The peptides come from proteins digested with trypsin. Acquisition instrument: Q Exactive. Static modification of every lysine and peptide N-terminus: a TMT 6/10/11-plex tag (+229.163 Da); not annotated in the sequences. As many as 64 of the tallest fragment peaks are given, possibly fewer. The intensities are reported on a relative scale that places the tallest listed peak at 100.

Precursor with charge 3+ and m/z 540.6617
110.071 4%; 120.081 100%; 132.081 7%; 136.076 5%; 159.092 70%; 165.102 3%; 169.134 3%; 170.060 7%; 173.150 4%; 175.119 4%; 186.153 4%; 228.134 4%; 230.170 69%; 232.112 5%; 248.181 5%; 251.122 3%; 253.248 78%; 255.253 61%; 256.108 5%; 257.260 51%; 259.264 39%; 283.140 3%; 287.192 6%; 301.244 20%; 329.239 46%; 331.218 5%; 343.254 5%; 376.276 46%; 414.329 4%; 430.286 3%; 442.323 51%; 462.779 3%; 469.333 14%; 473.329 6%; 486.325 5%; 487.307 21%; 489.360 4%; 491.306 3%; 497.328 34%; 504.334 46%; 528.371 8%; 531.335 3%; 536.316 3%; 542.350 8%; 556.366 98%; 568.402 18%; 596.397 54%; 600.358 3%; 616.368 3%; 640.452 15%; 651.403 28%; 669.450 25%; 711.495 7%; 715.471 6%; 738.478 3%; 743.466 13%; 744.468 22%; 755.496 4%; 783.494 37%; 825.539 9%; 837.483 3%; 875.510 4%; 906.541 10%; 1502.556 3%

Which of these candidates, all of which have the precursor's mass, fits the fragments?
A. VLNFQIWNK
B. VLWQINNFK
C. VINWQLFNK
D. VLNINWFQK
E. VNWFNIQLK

Option D: VLNINWFQK.

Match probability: 99%
Matched peaks: 120.08 is immonium F; 159.09 is immonium W; 228.13 is int LN; 230.17 is tag ion; 301.24 is a1; 329.24 is b1; 376.28 is y1; 414.33 is a2; 442.32 is b2; 486.33 is y2-H2O; 487.31 is y2-NH3; 504.33 is y2; 528.37 is a3; 556.37 is b3; 651.40 is y3; 669.45 is b4; 755.50 is a5; 783.49 is b5; 837.48 is y4